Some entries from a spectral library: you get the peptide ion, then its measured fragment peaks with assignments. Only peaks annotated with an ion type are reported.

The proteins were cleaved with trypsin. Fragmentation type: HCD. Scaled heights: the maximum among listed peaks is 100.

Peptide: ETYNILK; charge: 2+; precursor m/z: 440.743
102.055 / 18 a1
129.102 / 21 y1-H2O
130.086 / 26 y1-NH3
136.076 / 100 imm Y
147.113 / 41 y1
199.181 / 6 internal IL-CO
200.140 / 12 internal NI-CO
203.103 / 6 a2
213.087 / 8 b2-H2O
227.176 / 5 internal IL
228.134 / 10 internal NI
231.098 / 3 b2
242.186 / 3 y2-H2O
250.119 / 3 internal YN-CO
260.197 / 37 y2
278.114 / 30 internal YN
341.219 / 3 internal NIL
373.281 / 11 y3
376.150 / 2 b3-H2O
379.162 / 5 internal TYN
391.198 / 9 internal YNI
470.298 / 10 y4-NH3
487.324 / 24 y4
490.195 / 7 b4-H2O
603.278 / 4 b5-H2O
633.360 / 3 y5-NH3
650.388 / 21 y5
751.435 / 5 y6
Posterior probability: 99%

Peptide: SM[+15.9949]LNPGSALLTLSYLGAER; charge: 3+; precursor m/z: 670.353
131.082 / 13 internal SA-CO
136.076 / 31 imm Y
155.081 / 3 internal PG
159.077 / 8 internal SA
175.119 / 23 y1
187.144 / 16 internal LT-CO
197.129 / 9 internal LT-H2O
215.139 / 8 internal LT
223.108 / 6 internal SY-CO
235.075 / 39 b2
242.114 / 5 internal PGS
251.102 / 4 internal SY
284.161 / 7 b3-CH4SO
287.135 / 3 y2-NH3
313.150 / 8 internal PGSA
348.159 / 10 b3
375.199 / 8 y3
415.194 / 6 y4-NH3
426.235 / 12 internal PGSAL
432.220 / 49 y4
434.208 / 4 a4
462.202 / 18 b4
528.278 / 3 y5-NH3
539.319 / 7 internal PGSALL
545.305 / 33 y5
685.298 / 8 b7-H2O
703.310 / 6 b7
708.368 / 42 y6
756.337 / 6 b8-H2O
757.321 / 8 b8-NH3
765.424 / 4 y15-H2O++
774.345 / 36 b8
795.400 / 100 y7
869.418 / 6 b9-H2O
870.405 / 8 b9-NH3
887.430 / 25 b9
908.485 / 36 y8
1000.515 / 7 b10
1009.532 / 56 y9
1083.556 / 5 b11-H2O
1104.604 / 8 y10-H2O
1122.616 / 19 y10
1235.695 / 4 y11
Posterior probability: 99%

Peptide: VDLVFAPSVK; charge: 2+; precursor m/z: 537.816
120.081 / 21 imm F
129.102 / 7 y1-H2O
130.087 / 4 y1-NH3
147.113 / 11 y1
167.082 / 5 internal PS-H2O
169.098 / 13 internal AP
185.092 / 7 internal PS
185.165 / 26 internal LV-CO
187.108 / 24 a2
201.124 / 10 internal DL-CO
213.160 / 9 internal LV
215.103 / 47 b2
219.113 / 3 internal FA
219.150 / 4 internal VF-CO
229.119 / 10 internal DL
246.182 / 11 y2
247.144 / 4 internal VF
256.129 / 3 internal APS
266.150 / 14 internal PSV-H2O
284.161 / 9 internal PSV
300.192 / 4 a3
310.176 / 4 b3-H2O
315.204 / 2 y3-H2O
318.181 / 4 internal VFA
328.187 / 45 b3
333.213 / 7 y3
360.229 / 4 internal LVF
412.256 / 11 y4-H2O
430.266 / 100 y4
483.293 / 4 y5-H2O
501.304 / 29 y5
648.372 / 80 y6
747.441 / 32 y7
860.524 / 15 y8
975.550 / 13 y9
Posterior probability: 99%

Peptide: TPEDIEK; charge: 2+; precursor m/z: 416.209
102.055 / 11 imm E
129.102 / 29 y1-H2O
130.086 / 23 y1-NH3
147.113 / 34 y1
171.113 / 15 a2
181.097 / 2 b2-H2O
199.108 / 17 b2
201.124 / 5 internal DI-CO
227.103 / 8 internal PE
229.119 / 4 internal DI
245.077 / 5 internal ED
258.145 / 11 y2-H2O
276.156 / 11 y2
340.152 / 2 internal EDI-H2O
342.130 / 28 internal PED
356.679 / 3 y6-H2O++
358.161 / 5 internal EDI
365.685 / 100 y6++
389.239 / 11 y3
425.167 / 2 b4-H2O
443.178 / 6 b4
455.215 / 15 internal PEDI
487.203 / 2 internal EDIE
504.267 / 20 y4
528.266 / 2 a5
538.252 / 2 b5-H2O
556.261 / 4 b5
584.256 / 8 internal PEDIE
615.301 / 8 y5-H2O
633.310 / 42 y5
712.350 / 2 y6-H2O
730.362 / 30 y6
Posterior probability: 99%

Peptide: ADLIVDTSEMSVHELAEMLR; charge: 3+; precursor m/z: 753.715
102.055 / 12 imm E
104.053 / 8 imm M
110.071 / 23 imm H
159.077 / 8 a2
175.119 / 23 y1
185.165 / 14 internal IV-CO
187.072 / 19 b2
189.087 / 7 internal TS
199.181 / 26 internal LI-CO
201.123 / 10 internal DL-CO
213.160 / 8 internal IV
215.103 / 9 internal VD
217.082 / 17 internal DT
227.176 / 14 internal LI
229.119 / 6 internal DL
272.161 / 8 a3
288.203 / 6 y2
300.156 / 97 b3
316.151 / 6 internal VDT
385.245 / 14 a4
413.241 / 15 b4
419.244 / 14 y3
433.158 / 9 internal DTSE
499.758 / 24 y8++
548.286 / 10 y4
592.809 / 10 y10++
619.323 / 23 y5
658.328 / 15 y11++
713.843 / 7 y12-H2O++
722.852 / 10 y12++
732.408 / 35 y6
766.366 / 20 y13++
807.885 / 6 y14-H2O++
816.890 / 35 y14++
861.451 / 47 y7
865.397 / 13 y15-H2O++
874.404 / 43 y15++
914.930 / 9 y16-H2O++
923.938 / 54 y16++
980.479 / 8 y17++
998.510 / 100 y8
1097.579 / 26 y9
1184.610 / 58 y10
1315.649 / 29 y11
1444.693 / 15 y12
1531.724 / 11 y13
Posterior probability: 90%